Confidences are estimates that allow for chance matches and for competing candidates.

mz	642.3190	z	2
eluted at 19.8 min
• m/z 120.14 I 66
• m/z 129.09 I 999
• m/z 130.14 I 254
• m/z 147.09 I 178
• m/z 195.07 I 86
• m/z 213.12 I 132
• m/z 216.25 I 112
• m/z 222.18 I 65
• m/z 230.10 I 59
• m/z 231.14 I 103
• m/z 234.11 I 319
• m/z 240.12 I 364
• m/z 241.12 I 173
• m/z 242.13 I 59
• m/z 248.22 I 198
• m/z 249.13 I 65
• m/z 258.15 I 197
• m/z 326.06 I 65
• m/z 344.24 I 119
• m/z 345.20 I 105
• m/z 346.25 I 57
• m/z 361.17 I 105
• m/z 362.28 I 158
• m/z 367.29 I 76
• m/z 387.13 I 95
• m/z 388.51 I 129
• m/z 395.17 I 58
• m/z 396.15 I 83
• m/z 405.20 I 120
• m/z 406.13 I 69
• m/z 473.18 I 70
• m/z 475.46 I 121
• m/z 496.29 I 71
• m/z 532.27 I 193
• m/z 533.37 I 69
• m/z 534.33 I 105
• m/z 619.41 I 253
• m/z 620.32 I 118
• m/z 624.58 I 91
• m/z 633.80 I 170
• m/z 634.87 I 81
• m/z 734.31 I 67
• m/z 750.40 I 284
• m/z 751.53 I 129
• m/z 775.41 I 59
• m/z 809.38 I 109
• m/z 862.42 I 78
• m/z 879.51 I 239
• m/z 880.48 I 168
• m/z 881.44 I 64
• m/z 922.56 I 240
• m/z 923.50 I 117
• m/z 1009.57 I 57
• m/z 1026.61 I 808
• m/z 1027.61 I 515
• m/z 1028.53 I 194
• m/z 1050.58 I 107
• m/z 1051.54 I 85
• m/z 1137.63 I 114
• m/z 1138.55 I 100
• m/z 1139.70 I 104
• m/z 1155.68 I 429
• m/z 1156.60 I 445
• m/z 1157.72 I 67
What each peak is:
mz,ion
120.14,F immonium
129.09,y1-H2O
147.09,y1
216.25,y2-H2O
230.10,a2
234.11,y2
240.12,b2-H2O
258.15,b2
344.24,y3-H2O
362.28,y3
387.13,b3-H2O
405.20,b3
475.46,y4
532.27,y5
533.37,y5 iso1
534.33,b4
619.41,y6
620.32,y6 iso1
734.31,b6-H2O
750.40,y7
751.53,y7 iso1
809.38,b7
862.42,y8-NH3
879.51,y8
880.48,y8 iso1
922.56,b8
923.50,b8 iso1
1009.57,y9-NH3
1026.61,y9
1027.61,y9 iso1
1050.58,b9
1051.54,b9 iso1
1137.63,b10
1138.55,b10 iso1
1155.68,y10
Leading candidate: KEFEMSGLQSK
Match probability: 99%
PTMs: none | Elemental formula: C55H90N14O19S | Intensity explained: 69% | Cleavages seen: 10 of 10 | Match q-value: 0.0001 | Taxon: Homo sapiens

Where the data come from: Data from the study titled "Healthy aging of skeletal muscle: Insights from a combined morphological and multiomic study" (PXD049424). The biological source of the sample is Homo sapiens. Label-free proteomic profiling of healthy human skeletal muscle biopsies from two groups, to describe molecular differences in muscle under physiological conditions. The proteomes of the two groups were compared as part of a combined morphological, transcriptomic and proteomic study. Sample conditions: material: skeletal muscle biopsy; clinical group: healthy (no neuromuscular disorder); extract: whole tissue protein lysate, tryptic digest. Enzyme used for proteolysis: trypsin. Fragmentation by HCD; spectra measured on Orbitrap Fusion Lumos. Fragment m/z values are accurate only to about 0.5.